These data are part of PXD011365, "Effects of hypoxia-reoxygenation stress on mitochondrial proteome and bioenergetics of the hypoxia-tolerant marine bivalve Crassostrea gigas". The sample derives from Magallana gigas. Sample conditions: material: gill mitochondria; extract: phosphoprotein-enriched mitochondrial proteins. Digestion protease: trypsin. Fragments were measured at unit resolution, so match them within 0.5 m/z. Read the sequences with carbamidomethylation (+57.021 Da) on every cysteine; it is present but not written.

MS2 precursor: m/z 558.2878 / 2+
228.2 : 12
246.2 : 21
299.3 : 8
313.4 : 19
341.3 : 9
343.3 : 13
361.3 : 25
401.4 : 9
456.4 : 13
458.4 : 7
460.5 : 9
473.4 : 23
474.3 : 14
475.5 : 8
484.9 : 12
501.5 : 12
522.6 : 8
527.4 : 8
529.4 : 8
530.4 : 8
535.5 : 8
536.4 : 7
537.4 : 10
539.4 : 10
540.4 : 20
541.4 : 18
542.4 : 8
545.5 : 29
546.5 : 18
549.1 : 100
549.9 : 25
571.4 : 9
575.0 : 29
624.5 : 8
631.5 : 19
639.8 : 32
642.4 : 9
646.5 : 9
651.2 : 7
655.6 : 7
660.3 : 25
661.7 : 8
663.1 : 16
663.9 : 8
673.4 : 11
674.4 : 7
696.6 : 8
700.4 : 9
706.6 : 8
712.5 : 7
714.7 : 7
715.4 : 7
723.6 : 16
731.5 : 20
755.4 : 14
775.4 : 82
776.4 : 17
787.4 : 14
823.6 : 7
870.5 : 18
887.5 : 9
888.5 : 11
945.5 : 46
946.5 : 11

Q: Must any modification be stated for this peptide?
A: No modifications to list.

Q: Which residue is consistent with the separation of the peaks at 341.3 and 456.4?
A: The difference is 115.1, which corresponds to aspartate (D), residue mass 115.0.

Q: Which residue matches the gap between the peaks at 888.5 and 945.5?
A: The gap amounts to 57.0; the matching residue is glycine (G) at residue mass 57.0.

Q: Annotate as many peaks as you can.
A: 246.2 (y2) | 361.3 (y3) | 474.3 (y4) | 660.3 (y6) | 775.4 (y7) | 888.5 (y8) | 945.5 (y9) | 473.4 (y9^2) | 228.2 (b3) | 341.3 (b4) | 456.4 (b5) | 571.4 (b6) | 642.4 (b7) | 755.4 (b8) | 870.5 (b9) | 527.4 (y5-H2O) | 313.4 (a4) | 549.1 (p-H2O^2) | 776.4 (y7 isotope) | 946.5 (y9 isotope)

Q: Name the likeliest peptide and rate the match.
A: GLGLDDALDAR (99%)